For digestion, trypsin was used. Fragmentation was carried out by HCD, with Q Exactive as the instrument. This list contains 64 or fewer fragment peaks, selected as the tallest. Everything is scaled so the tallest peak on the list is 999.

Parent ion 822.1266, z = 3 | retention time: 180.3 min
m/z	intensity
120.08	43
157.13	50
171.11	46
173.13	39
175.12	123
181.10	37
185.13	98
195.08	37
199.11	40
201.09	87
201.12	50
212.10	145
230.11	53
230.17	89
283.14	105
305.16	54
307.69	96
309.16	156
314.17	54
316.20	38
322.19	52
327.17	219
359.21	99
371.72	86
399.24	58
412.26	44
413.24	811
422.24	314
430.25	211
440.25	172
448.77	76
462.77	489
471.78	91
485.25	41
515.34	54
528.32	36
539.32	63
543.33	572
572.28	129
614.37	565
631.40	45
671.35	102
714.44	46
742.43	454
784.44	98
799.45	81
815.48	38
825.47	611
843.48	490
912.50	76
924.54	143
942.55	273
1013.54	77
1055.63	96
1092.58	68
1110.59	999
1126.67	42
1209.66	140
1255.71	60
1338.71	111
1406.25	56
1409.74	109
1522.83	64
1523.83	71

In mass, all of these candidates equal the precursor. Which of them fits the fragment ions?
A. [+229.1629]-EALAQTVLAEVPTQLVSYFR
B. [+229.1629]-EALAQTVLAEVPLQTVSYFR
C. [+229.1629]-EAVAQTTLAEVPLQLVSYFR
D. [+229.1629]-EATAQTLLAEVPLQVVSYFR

Chosen: A ([+229.1629]-EALAQTVLAEVPTQLVSYFR). Matching the b and y ions to the spectrum gives 23 for A, 21 for B, 9 for C and 7 for D.

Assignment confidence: 0.99
Peak labels:
immonium F: 120.08
int AL-CO: 157.13
int PT-CO: 171.11
int TV-CO: 173.13
y1: 175.12
int PT-H2O: 181.10
int AL: 185.13
int PT: 199.11
int AE: 201.09
int TV: 201.12
int QT-H2O: 212.10
int QT: 230.11
intact tag: 230.17
y2-NH3: 305.16
int PTQ-H2O: 309.16
int LAE: 314.17
y2: 322.19
int PTQ: 327.17
b1: 359.21
int VLAE: 413.24
b2: 430.25
int PTQL: 440.25
y3: 485.25
a3: 515.34
int PTQLV: 539.32
b3: 543.33
y4: 572.28
b4: 614.37
y5: 671.35
a5: 714.44
b5: 742.43
y6: 784.44
a6: 815.48
b6-H2O: 825.47
b6: 843.48
y7: 912.50
b7-H2O: 924.54
b7: 942.55
y8: 1013.54
b8: 1055.63
y9-H2O: 1092.58
y9: 1110.59
b9: 1126.67
y10: 1209.66
b10: 1255.71
y11: 1338.71
y12: 1409.74
y13: 1522.83
y13 13C: 1523.83